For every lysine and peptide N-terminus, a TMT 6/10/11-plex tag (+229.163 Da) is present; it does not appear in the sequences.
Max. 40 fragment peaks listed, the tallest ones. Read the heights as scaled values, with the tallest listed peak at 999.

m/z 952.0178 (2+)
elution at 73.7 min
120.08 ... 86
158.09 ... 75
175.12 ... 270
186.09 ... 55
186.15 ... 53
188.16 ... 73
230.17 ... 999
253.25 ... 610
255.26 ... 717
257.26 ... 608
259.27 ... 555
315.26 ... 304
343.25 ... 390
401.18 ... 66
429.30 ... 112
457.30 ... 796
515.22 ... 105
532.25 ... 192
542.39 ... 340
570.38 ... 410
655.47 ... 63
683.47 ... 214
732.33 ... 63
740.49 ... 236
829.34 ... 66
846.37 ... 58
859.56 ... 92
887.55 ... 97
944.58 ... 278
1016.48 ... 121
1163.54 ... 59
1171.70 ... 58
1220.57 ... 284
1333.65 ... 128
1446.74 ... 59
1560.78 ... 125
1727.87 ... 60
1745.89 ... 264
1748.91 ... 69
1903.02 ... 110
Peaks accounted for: 175.12 = y1 +R; 532.25 = y4 +NNE; 732.33 = y6 +AE; 846.37 = y7 +N; 1016.48 = y9 +GI; 1163.54 = y10 +F; 1220.57 = y11 +G; 1333.65 = y12 +L; 1446.74 = y13 +L; 1560.78 = y14 +N; 343.25 = b1 +L; 457.30 = b2 +N; 570.38 = b3 +L; 683.47 = b4 +L; 740.49 = b5 +G; 887.55 = b6 +F; 944.58 = b7 +G; 1171.70 = b9 +IN; 158.09 = y1-NH3; 401.18 = y3-NH3; 515.22 = y4-NH3; 829.34 = y7-NH3; 315.26 = a1; 429.30 = a2; 542.39 = a3; 655.47 = a4; 859.56 = a6; 1903.02 = prec; 186.09 = int. NA; 120.08 = F immonium; 230.17 = whole tag
Top hit: LNLLGFGINAENNER
Estimated confidence: 50%
Competing matches: LNLIGFGINAENNER 50%
These differ only by I and L, which have the same mass.
Neutral mass: 1902.021 Da

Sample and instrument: Organism(s): Lathyrus oleraceus subsp. oleraceus. Sample details: material: seed protein isolate. Digestion enzyme: trypsin. Analysis was carried out on Q Exactive.